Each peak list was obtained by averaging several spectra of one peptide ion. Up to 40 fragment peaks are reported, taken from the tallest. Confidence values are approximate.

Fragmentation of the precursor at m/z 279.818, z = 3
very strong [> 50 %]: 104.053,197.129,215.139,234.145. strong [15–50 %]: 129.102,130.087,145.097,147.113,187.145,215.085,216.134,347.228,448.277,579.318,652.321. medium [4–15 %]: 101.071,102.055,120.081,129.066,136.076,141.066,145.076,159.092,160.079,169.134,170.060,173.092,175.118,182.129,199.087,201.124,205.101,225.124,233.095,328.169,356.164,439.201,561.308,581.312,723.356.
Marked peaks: 147.11 y(1) | 234.15 y(2) | 347.23 y(3) | 448.28 y(4) | 129.10 y(1)-H2O | 130.09 y(1)-NH3 | 216.13 y(2)-H2O | 225.12 b(2)-H2O | 102.06 a(1) | 215.14 a(2) | 201.12 int(IS) | 104.05 immonium M
Interpretation: ELM(+15.99)TISK
How sure: firm, 99%
Modifications: oxidation on M3; Chemical formula: C35H64N8O13S; Monoisotopic mass: 836.4314 Da; Explained intensity: 55%; Protein match: Dihydrolipoyllysine-residue acetyltransferase component of pyruvate dehydrogenase complex (aceF, P06959)

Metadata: Derived from Escherichia coli. Fragmentation used: HCD.